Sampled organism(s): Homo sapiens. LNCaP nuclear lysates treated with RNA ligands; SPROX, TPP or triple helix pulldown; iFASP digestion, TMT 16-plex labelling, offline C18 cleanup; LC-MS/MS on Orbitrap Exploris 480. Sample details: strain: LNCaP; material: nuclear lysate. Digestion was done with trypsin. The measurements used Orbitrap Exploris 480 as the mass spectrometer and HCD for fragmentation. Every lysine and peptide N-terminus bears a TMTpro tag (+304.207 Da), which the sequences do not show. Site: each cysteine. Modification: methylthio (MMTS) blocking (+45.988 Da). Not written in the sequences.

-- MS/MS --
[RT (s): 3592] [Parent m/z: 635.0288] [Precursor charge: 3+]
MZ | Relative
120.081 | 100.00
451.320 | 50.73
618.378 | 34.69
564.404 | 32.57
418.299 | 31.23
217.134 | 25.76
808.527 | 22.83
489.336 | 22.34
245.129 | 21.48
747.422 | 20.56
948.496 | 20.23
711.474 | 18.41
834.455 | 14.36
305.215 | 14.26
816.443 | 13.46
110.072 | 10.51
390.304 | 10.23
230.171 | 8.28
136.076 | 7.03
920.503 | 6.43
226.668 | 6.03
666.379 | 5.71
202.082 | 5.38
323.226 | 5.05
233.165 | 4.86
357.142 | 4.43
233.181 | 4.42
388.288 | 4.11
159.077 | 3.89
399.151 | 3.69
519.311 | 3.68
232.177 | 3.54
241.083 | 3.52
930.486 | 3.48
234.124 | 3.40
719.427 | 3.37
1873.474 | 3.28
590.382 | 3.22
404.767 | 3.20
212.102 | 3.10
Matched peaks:
451.320 → y1
564.404 → y2
711.474 → y3
808.527 → y4
404.767 → y4++
418.299 → b1
489.336 → b2
618.378 → b3
747.422 → b4
834.455 → b5
948.496 → b6
816.443 → b5-H2O
930.486 → b6-H2O
390.304 → a1
590.382 → a3
719.427 → a4
920.503 → a6
202.082 → int(SN)
217.134 → int(FP-CO)
245.129 → int(FP)
120.081 → imm. F
305.215 → whole tag
Best hit: IAEESNFPFIK (0.99)
Modified residues: only the fixed ones
Calculated monoisotopic mass: 1902.0748 Da
Matched intensity: 84%
Bond coverage: 10 of 10
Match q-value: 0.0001
Organism: Homo sapiens
Neutral mass: 1902.065 Da